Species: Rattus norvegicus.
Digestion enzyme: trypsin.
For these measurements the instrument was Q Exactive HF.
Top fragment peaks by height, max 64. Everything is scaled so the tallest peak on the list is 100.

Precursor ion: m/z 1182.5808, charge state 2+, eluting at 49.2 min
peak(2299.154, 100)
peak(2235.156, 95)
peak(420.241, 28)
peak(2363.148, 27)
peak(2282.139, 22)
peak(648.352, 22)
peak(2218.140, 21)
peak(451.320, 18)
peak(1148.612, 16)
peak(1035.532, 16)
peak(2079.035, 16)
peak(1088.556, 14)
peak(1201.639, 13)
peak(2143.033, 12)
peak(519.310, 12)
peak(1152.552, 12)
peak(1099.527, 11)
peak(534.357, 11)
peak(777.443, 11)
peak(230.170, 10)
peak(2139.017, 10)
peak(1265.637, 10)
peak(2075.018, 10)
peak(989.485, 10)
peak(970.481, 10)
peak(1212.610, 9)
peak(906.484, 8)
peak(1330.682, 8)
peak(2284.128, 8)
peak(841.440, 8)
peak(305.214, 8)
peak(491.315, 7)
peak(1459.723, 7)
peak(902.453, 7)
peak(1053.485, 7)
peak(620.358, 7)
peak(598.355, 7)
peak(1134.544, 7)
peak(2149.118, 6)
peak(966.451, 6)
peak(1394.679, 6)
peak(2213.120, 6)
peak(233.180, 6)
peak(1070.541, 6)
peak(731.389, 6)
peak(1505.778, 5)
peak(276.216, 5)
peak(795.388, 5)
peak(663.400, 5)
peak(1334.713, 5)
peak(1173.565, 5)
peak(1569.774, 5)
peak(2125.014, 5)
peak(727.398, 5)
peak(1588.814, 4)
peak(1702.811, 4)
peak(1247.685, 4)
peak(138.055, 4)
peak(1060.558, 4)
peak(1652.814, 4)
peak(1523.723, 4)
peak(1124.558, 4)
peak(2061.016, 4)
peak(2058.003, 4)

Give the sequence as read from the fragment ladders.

A precursor at m/z 1182.5808 with charge 2+ means a neutral mass of 2363.147 Da.

The y ladder begins at 19.018 (water plus a proton) and is read from the C-terminus:
y1 451.320: +432.302 = K(+304.21)
y2 598.355: +147.035 = M(+15.99)
y3 727.398: +129.043 = E
y4 841.440: +114.042 = N
y5 970.481: +129.041 = E
y6 1099.527: +129.046 = E
y7 1212.610: +113.083 = L/I
y? 1569.774: +357.164 = an unresolved gap
Step from the final y ion to the whole peptide (MH+): 794.38 = an unresolved gap

b series, reading in from the N-terminus, initial value a proton (1.007):
b1 420.241: +419.234 = D with the terminal +304.21
b2 519.310: +99.069 = V
b3 648.352: +129.042 = E
b4 795.388: +147.036 = M(+15.99)
b6 966.451: +171.063 = a gap that fits G + N (order open)
b7 1053.485: +87.034 = S
b8 1152.552: +99.067 = V
b9 1265.637: +113.085 = L/I
b10 1394.679: +129.042 = E
b11 1523.723: +129.044 = E

These steps get as far as (tmtpro)-DVEM(ox)[gap 171.063]SVLEENEM(ox)K(tmtpro), leaving the gaps open. L = Leu or Ile.

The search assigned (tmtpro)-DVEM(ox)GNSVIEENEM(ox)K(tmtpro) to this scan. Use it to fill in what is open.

- GN: calculated 171.064, observed 171.063
The whole peptide comes to 2363.148 Da, against 2363.147 measured.

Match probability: 0.99
Annotated peaks: {"305.214": "cleaved tag", "420.241": "b1", "451.320": "y1", "491.315": "a2", "519.310": "b2", "534.357": "y2-CH4SO", "598.355": "y2", "620.358": "a3", "648.352": "b3", "663.400": "y3-CH4SO", "727.398": "y3", "731.389": "b4-CH4SO", "777.443": "y4-CH4SO", "795.388": "b4", "841.440": "y4", "902.453": "b6-CH4SO", "906.484": "y5-CH4SO", "966.451": "b6", "970.481": "y5", "989.485": "b7-CH4SO", "1035.532": "y6-CH4SO", "1053.485": "b7", "1088.556": "b8-CH4SO", "1099.527": "y6", "1124.558": "a8", "1134.544": "b8-H2O", "1148.612": "y7-CH4SO", "1152.552": "b8", "1173.565": "p-H2O 2+", "1201.639": "b9-CH4SO", "1212.610": "y7", "1247.685": "y8-CH4SO", "1265.637": "b9", "1330.682": "b10-CH4SO", "1334.713": "y9-CH4SO", "1394.679": "b10", "1459.723": "b11-CH4SO", "1505.778": "y11-CH4SO", "1523.723": "b11", "1569.774": "y11", "1652.814": "y12-CH4SO", "1702.811": "b13-CH4SO"}